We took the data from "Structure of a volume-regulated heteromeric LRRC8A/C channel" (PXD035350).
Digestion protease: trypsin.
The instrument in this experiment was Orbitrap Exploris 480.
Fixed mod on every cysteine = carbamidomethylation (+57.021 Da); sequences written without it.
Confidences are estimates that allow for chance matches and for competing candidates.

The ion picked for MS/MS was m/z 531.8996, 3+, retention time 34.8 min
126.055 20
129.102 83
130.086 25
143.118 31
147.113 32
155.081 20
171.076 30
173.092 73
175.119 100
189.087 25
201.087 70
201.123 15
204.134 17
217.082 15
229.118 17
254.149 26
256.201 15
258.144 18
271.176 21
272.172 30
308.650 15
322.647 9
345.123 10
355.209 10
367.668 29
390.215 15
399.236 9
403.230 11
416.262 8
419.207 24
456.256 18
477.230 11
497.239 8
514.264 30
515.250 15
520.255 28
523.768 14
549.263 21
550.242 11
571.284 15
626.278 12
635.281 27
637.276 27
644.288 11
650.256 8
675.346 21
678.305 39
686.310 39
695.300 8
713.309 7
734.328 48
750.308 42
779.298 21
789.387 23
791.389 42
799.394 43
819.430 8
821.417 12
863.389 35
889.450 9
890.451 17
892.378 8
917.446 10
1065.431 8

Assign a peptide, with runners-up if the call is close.
ESPSKDSEPSCWGK (almost certain)

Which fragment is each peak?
[(147.113, "y1"), (204.134, "y2"), (390.215, "y3"), (550.242, "y4"), (637.276, "y5"), (734.328, "y6"), (367.668, "y6++"), (1065.431, "y9"), (217.082, "b2"), (644.288, "b6"), (322.647, "b6++"), (129.102, "y1-H2O"), (130.086, "y1-NH3"), (626.278, "b6-H2O"), (713.309, "b7-H2O"), (189.087, "a2")]

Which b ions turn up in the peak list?
b2 and b6.